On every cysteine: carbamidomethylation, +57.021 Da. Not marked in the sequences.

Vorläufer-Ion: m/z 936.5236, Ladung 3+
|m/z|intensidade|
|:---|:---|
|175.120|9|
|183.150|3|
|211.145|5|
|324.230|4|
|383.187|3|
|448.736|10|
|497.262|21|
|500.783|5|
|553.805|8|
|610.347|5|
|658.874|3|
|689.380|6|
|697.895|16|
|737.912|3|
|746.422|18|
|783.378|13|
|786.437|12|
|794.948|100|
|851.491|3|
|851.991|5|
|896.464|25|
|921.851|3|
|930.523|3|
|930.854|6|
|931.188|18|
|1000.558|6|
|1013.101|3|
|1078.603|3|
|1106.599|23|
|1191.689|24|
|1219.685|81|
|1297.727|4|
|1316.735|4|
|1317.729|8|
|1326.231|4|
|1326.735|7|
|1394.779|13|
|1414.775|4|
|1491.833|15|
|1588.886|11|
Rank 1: RNPNATELPLLPPPPSLPTIGAETRR (90%)
Theoretical neutral mass: 2806.5454 Da | Precursor error: +1.3 ppm | Matched intensity: 98% | Bond coverage: 11 of 25 | Taxon: Homo sapiens | Observed mass: 2806.549 Da
Marked peaks: 175.120 is y1; 1000.558 is y9; 500.783 is y9++; 1297.727 is y12; 1394.779 is y13; 697.895 is y13++; 1491.833 is y14; 746.422 is y14++; 1588.886 is y15; 794.948 is y15++; 851.491 is y16++; 1013.101 is y19++; 1326.231 is y25++; 783.378 is b7; 896.464 is b8; 448.736 is b8++; 497.262 is b9++; 1106.599 is b10; 553.805 is b10++; 1219.685 is b11; 610.347 is b11++; 1316.735 is b12; 658.874 is b12++; 737.912 is y14-NH3++; 786.437 is y15-NH3++; 1317.729 is y25-NH3++; 383.187 is b7-H2O++; 1078.603 is a10; 1191.689 is a11; 930.523 is prec-H2O+++; 930.854 is prec-NH3+++; 183.150 is internal LP-CO; 211.145 is internal LP; 324.230 is internal LPL; 851.991 is y16++ isotope; 931.188 is prec-NH3+++ isotope; 1326.735 is y25++ isotope

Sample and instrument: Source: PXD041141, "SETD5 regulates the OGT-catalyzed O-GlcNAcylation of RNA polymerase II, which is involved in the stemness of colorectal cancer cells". The sample derives from Homo sapiens. Recorded for this sample: strain: HEK293T; material: cells, anti-FLAG immunoprecipitate (SETD5 gel band); genotype: Flag-SETD5 and OGT overexpression; treatment: Thiamet-G (OGA inhibitor); extract: anti-FLAG immunoprecipitation, in-gel tryptic digest. Proteins were subjected to digestion with trypsin. Fragmentation: HCD; instrument: Orbitrap Fusion Lumos.